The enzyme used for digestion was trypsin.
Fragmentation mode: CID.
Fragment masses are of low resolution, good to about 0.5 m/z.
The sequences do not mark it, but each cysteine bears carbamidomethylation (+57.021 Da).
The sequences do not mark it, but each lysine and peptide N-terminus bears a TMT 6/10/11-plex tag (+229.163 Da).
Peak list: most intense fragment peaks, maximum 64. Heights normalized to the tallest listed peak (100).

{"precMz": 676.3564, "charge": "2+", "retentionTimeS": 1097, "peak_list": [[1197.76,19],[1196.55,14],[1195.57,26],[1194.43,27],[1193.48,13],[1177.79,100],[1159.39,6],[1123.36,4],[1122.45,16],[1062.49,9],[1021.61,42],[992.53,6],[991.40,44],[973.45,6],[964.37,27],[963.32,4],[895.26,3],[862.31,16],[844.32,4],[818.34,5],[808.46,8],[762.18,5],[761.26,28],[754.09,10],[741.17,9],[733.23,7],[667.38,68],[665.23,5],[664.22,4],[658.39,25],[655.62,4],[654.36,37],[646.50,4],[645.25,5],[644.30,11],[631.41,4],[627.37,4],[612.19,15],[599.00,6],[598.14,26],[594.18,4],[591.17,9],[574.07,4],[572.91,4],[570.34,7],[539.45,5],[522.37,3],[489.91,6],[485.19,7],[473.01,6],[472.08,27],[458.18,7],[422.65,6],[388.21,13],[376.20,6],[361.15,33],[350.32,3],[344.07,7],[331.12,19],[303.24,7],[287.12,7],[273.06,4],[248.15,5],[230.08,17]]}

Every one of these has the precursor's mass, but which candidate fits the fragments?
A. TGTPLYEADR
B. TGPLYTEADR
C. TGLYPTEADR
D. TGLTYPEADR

Answer: B
In terms of matched b and y ions, the counts are 10 for A, 15 for B, 13 for C and 10 for D.

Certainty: 0.99
Labelled peaks: 361.15: y3, 591.17: y5, 754.09: y6, 964.37: y8, 1021.61: y9, 331.12: b1, 388.21: b2, 485.19: b3, 598.14: b4, 761.26: b5, 862.31: b6, 991.40: b7, 1062.49: b8, 1177.79: b9, 273.06: y2-NH3, 344.07: y3-NH3, 472.08: y4-H2O, 574.07: y5-NH3, 844.32: b6-H2O, 973.45: b7-H2O, 1159.39: b9-H2O, 303.24: a1, 570.34: a4, 667.38: precursor-H2O 2+, 599.00: b4 M+1, 762.18: b5 M+1, 992.53: b7 M+1